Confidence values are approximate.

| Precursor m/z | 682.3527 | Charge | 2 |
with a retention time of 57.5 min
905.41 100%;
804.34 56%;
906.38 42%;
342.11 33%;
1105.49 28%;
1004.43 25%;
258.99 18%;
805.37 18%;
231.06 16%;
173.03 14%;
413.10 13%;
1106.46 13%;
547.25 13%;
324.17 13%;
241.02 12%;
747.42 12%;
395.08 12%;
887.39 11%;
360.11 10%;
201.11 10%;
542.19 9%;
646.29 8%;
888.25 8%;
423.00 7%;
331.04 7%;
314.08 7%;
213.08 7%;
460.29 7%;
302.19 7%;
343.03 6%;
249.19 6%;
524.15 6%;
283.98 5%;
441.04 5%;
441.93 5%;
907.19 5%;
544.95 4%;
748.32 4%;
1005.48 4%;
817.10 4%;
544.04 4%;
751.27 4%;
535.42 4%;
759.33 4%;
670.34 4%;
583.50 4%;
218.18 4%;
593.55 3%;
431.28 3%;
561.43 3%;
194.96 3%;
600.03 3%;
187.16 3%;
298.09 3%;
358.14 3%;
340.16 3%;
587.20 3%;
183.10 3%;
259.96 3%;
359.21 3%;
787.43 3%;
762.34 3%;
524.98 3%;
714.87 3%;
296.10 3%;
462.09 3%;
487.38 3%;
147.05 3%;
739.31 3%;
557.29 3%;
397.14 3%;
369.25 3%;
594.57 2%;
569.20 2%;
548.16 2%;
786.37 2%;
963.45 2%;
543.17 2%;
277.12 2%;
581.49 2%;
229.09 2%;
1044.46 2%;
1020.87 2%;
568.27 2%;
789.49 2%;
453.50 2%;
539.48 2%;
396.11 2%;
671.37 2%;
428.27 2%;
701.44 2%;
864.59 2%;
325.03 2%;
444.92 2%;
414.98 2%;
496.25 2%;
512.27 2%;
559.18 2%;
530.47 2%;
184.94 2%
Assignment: EETVTGTVSELAK
Confidence: 0.99
Monoisotopic mass: 1362.6878 Da
Precursor mass error: +2.2 ppm
Cleavages seen: 10 of 12
Protein match: Uncharacterized protein (HMPREF0389_00374, D6GS18)
Taxon: Filifactor alocis
Neutral mass: 1362.691 Da
Labelled peaks: 147.05 y1; 201.11 y2-NH3; 218.18 y2; 231.06 a2; 241.02 b2-H2O; 258.99 b2; 314.08 y3-NH3; 324.17 y6^2; 342.11 b3-H2O; 360.11 b3; 441.04 b4-H2O; 460.29 y4; 542.19 b5-H2O; 547.25 y5; 548.16 y5 iso1; 646.29 y6; 747.42 y7; 748.32 y7 iso1; 786.37 y8-H2O; 804.34 y8; 805.37 y8 iso1; 887.39 y9-H2O; 888.25 y9-H2O iso1; 905.41 y9; 906.38 y9 iso1; 1004.43 y10; 1005.48 y10 iso1; 1105.49 y11; 1106.46 y11 iso1

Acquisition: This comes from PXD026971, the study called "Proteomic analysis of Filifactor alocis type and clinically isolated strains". The sample was taken from Filifactor alocis. Recorded for this sample: material: cells; medium: fastidious anaerobe agar; time: 3 days; extract: tryptic digest (PreOmics iST). Protease: trypsin. Mass spectrometer Orbitrap Fusion, fragmentation HCD. Expect fragment mass errors of up to 0.5 m/z.